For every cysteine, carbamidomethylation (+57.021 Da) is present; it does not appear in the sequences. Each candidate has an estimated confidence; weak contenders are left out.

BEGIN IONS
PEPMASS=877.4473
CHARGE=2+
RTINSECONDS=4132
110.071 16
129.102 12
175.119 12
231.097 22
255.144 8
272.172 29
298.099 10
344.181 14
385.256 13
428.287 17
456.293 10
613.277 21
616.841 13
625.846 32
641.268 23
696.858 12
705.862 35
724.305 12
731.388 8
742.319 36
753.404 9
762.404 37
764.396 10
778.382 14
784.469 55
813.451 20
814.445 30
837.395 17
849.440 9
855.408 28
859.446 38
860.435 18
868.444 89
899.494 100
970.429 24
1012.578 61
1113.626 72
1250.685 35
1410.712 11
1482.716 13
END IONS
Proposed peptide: TELCHTLN[Deamidated]GSALALPR - 0.99
Chemical formula: C74H124N22O25S
Monoisotopic mass: 1752.8829 Da
Mass error: -1.6 ppm
Intensity explained: 83%
Bonds covered: 11 of 15
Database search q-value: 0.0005
Precursor neutral mass: 1752.880 Da
Interpreted peaks: 110.071 H immonium, 175.119 y1, 231.097 b2, 255.144 y2-NH3, 272.172 y2, 298.099 int(CH), 344.181 b3, 385.256 y3, 456.293 y4, 613.277 a5, 616.841 y12-H2O++, 625.846 y12++, 641.268 b5, 696.858 y13-H2O++, 705.862 y13++, 724.305 b6-H2O, 742.319 b6, 753.404 y14-H2O++, 762.404 y14++, 784.469 y8, 837.395 b7-H2O, 855.408 b7, 868.444 precursor-H2O++, 899.494 y9, 970.429 b8, 1012.578 y10, 1113.626 y11, 1250.685 y12, 1410.712 y13, 1482.716 b14

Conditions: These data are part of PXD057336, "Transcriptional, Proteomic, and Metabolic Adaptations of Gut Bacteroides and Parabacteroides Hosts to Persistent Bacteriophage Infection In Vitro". The digest was prepared with trypsin. The spectra come from Orbitrap Exploris 480, and fragmentation was by HCD.